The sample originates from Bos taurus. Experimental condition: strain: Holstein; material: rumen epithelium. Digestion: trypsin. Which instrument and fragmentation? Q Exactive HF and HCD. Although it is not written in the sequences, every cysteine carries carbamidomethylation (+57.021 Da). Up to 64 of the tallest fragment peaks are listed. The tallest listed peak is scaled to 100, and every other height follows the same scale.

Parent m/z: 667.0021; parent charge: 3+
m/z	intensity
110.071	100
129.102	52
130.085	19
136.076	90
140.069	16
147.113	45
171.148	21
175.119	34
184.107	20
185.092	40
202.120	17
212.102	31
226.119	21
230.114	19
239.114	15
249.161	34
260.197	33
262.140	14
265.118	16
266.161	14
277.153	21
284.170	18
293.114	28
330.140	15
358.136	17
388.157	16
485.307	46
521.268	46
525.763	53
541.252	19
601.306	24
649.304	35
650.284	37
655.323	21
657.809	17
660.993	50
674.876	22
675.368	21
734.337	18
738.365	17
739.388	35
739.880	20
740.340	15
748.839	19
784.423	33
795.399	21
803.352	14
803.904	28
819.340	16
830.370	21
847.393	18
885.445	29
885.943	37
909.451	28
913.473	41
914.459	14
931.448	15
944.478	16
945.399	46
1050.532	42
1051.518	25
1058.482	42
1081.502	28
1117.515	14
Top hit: QTYEEGLKHEANNPQLK (firm, 99%)
Mods: none; Chemical formula: C86H135N25O30; Error: +1.9 ppm; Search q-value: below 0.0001
Fragment assignments: {"immonium H": 110.07, "y1-H2O": 129.10, "y1-NH3": 130.09, "immonium Y": 136.08, "y1": 147.11, "a2": 202.12, "b2-H2O": 212.10, "int. PQ": 226.12, "b2": 230.11, "y2": 260.20, "int. TY": 265.12, "int. KH": 266.16, "int. YE": 293.11, "y4": 485.31, "y9++": 525.76, "parent-H2O+++": 660.99, "y12++": 674.88, "y13++": 739.39, "b13-H2O++": 748.84, "y7": 784.42, "y14-NH3++": 795.40, "b7-H2O": 803.35, "y14++": 803.90, "y15++": 885.45, "y15++ 13C": 885.94, "y8": 913.47, "b8-H2O": 931.45, "y9": 1050.53}